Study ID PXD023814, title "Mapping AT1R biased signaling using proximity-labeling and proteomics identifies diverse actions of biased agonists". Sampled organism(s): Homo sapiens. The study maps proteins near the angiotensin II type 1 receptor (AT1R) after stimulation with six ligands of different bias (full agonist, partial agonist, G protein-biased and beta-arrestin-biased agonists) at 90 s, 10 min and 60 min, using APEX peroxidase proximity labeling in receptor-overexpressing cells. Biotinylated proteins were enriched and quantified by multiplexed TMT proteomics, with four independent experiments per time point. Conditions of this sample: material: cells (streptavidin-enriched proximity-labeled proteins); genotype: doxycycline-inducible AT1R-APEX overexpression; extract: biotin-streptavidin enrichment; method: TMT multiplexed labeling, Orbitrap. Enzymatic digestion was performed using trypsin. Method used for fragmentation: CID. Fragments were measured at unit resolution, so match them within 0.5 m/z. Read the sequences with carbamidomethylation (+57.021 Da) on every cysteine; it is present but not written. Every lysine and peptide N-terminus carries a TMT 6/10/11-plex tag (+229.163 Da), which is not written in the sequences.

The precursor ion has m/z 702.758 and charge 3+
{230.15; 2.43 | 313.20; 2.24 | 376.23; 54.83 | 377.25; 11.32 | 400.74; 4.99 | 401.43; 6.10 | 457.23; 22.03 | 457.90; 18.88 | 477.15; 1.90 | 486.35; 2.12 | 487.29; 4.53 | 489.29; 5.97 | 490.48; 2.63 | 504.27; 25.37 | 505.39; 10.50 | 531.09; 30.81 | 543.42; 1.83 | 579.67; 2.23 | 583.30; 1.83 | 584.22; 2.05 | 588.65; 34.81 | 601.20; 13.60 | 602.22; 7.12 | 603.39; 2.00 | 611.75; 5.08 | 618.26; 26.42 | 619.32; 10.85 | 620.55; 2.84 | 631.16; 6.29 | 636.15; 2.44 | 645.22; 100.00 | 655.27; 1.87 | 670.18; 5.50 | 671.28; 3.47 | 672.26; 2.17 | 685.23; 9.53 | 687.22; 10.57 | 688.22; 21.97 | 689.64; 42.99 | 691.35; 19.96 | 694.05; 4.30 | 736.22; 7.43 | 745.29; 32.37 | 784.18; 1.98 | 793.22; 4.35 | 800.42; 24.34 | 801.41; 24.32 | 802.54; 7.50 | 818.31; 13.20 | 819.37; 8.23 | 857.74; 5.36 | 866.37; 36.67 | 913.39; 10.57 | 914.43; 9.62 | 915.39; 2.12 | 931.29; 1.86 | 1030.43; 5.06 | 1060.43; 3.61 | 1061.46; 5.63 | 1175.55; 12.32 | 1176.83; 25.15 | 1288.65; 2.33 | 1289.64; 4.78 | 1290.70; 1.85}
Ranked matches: {"SLGSLILFDILSNQK": "very strong, 99%"}
Modified residues: only the fixed ones
Elemental formula: C91[13C]8H166N20[15N]2O27
Calculated mass: 2105.2502 Da
Share of listed intensity explained: 67%
From protein: SEC23-interacting protein (SEC23IP, Q9Y6Y8)
Measured neutral mass: 2105.252 Da
Specificity: one end was not made by the enzyme
Order not fixed by the main ion series: S1-L5, L11-S12
Ion assignments: 376.23: y1, 377.25: y1 isotope, 457.23: b7 2+, 486.35: y2-H2O, 504.27: y2, 505.39: y2 isotope, 531.09: b8 2+, 588.65: b9 2+, 601.20: y3-NH3, 602.22: y3-NH3 isotope, 618.26: y3, 619.32: y3 isotope, 645.22: b10 2+, 687.22: b5, 688.22: y4-NH3, 745.29: b12 2+, 800.42: b6, 818.31: y5, 819.37: y5 isotope, 866.37: b14 2+, 913.39: b7, 1060.43: b8, 1175.55: b9, 1288.65: b10, 1289.64: y9-NH3, 1290.70: y9-NH3 isotope